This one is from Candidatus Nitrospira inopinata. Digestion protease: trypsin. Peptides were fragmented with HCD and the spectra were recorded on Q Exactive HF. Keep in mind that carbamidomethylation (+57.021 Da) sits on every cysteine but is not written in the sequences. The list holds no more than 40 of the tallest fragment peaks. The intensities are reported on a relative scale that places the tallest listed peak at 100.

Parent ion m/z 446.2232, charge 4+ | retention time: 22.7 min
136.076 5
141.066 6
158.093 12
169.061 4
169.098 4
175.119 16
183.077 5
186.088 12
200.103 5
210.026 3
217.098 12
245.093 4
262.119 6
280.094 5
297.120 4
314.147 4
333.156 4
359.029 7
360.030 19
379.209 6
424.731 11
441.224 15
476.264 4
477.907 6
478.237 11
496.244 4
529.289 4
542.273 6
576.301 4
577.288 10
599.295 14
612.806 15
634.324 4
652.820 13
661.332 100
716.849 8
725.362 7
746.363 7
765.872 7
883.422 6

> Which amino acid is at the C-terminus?
Arginine, written R.

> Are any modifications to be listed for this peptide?
The answer is no.

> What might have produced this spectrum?
FNAQPANRHFGYGFR, probability 0.99

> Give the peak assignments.
175.119,y_1
379.209,y_3
542.273,y_4
599.295,y_5
746.363,y_6
883.422,y_7
577.288,y_9++
612.806,y_10++
661.332,y_11++
441.224,y_11+++
725.362,y_12++
262.119,b_2
333.156,b_3
158.093,y_1-NH3
652.820,y_11-NH3++
716.849,y_12-NH3++
245.093,b_2-NH3
169.098,internal-PA
186.088,internal-NA
200.103,internal-AQ
314.147,internal-NAQ
576.301,internal-PANRH
136.076,Y immonium

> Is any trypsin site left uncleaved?
The number of missed sites is 1: after R8.